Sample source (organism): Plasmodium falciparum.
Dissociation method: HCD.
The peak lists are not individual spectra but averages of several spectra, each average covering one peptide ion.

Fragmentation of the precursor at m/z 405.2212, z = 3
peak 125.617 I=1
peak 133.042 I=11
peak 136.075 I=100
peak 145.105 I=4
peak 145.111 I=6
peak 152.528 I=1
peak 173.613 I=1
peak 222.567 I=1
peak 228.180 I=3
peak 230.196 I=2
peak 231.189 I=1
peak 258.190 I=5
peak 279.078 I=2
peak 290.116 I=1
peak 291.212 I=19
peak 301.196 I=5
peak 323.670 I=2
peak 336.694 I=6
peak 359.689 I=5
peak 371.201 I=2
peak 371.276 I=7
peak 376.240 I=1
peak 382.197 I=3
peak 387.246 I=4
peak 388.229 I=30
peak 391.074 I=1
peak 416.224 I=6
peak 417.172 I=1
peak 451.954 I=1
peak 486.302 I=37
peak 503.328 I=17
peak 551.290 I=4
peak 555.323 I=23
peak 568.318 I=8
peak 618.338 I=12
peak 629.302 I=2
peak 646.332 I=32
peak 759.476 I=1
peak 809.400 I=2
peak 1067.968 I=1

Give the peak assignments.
{"y1": 291.212, "y3": 568.318, "b1": 258.190, "b2": 371.276, "b3": 486.302, "b4": 646.332, "b5": 809.400, "y2-H2O": 387.246, "y2-NH3": 388.229, "y3-NH3": 551.290, "a1": 230.196, "a4": 618.338, "imm C(cam)": 133.042, "imm Y": 136.075, "whole tag": 145.111}

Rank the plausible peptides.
{"[+144.1021]-IIDC[+57.0215]YNK[+144.1021]": "99%"}

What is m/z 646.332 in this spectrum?
The ion b4 accounts for m/z 646.332: the first 4 residues (IIDC), charge 1+.